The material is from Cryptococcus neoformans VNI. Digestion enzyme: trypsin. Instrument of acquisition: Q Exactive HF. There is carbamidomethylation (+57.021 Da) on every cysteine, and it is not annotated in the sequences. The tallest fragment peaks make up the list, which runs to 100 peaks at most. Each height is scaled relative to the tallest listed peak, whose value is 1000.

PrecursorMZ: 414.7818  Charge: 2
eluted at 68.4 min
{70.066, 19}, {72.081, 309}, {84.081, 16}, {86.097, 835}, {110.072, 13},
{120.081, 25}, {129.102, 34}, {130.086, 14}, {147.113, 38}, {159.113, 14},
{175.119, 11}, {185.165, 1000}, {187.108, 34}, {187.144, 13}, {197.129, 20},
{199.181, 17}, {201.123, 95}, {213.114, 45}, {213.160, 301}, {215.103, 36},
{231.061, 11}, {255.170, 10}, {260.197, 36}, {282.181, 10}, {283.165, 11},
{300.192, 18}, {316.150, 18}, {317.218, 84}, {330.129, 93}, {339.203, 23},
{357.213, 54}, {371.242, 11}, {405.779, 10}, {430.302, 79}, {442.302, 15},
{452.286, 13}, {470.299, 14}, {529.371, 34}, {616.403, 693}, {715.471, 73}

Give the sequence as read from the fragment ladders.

Charge 2+ and m/z 414.7818 put the neutral mass of the precursor at 827.549 Da.

In the y series, reading runs from the C-terminus and begins at water plus a proton (19.018):
y1 147.113: +128.095 = K
y2 260.197: +113.084 = L/I
y3 317.218: +57.021 = G
y4 430.302: +113.084 = L/I
y5 529.371: +99.069 = V
y6 616.403: +87.032 = S
y7 715.471: +99.068 = V
Difference between MH+ and the last y ion: 113.09 = L/I

b-ion ladder, read starting at the N-terminus, from a single proton (1.007):
b2 213.160: +212.153 = a mass that would fit L/I + V
b3 300.192: +87.032 = S

The peptide that matches is LVSVIGLK, with a calculated mass of 827.548 Da. The mass differences alone cannot distinguish L from I.

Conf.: confident
Ion assignments:
* 72.081 = imm V
* 84.081 = imm K-17
* 86.097 = imm L/I
* 129.102 = y1-18
* 130.086 = y1-17
* 147.113 = y1
* 159.113 = int(VS-28)
* 185.165 = a2
* 187.108 = int(VS)
* 213.160 = b2
* 260.197 = y2
* 282.181 = b3-18
* 300.192 = b3
* 317.218 = y3
* 357.213 = int(SVIG)
* 405.779 = precursor-18(2+)
* 430.302 = y4
* 529.371 = y5
* 616.403 = y6
* 715.471 = y7